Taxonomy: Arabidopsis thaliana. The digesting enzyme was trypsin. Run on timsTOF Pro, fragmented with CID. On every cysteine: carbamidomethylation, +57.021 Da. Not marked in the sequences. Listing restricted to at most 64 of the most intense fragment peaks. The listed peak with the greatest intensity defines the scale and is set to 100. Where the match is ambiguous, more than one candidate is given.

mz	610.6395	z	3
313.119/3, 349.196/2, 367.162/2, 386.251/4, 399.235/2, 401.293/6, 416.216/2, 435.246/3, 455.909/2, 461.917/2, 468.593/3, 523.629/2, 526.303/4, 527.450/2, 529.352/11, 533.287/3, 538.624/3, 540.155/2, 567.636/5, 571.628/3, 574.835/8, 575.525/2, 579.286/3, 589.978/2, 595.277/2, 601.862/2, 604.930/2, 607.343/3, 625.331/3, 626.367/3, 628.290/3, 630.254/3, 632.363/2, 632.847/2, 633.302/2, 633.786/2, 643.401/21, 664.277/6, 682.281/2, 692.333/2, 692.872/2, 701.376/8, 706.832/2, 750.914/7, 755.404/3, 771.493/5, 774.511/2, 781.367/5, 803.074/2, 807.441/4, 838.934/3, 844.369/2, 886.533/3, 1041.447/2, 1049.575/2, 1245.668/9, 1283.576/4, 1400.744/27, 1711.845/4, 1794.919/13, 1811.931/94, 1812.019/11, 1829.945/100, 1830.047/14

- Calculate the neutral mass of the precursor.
  The neutral mass is 1828.897 Da, from (m/z − 1.00728) × 3.

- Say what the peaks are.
  y3: 401.293
y4: 529.352
y5: 643.401
y6: 771.493
y6²⁺: 386.251
y7: 886.533
y8: 1049.575
y9²⁺: 574.835
y11: 1400.744
y13²⁺: 807.441
y13³⁺: 538.624
y14³⁺: 567.636
b6: 682.281
b7: 781.367
y5-NH3: 626.367
y7-NH3²⁺: 435.246
y10-H2O: 1245.668
b3-H2O: 313.119
b6-H2O: 664.277
b9-H2O: 1041.447
b11-H2O: 1283.576
parent: 1829.945

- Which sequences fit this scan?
  ESNVHDVYDKNQILR, 99%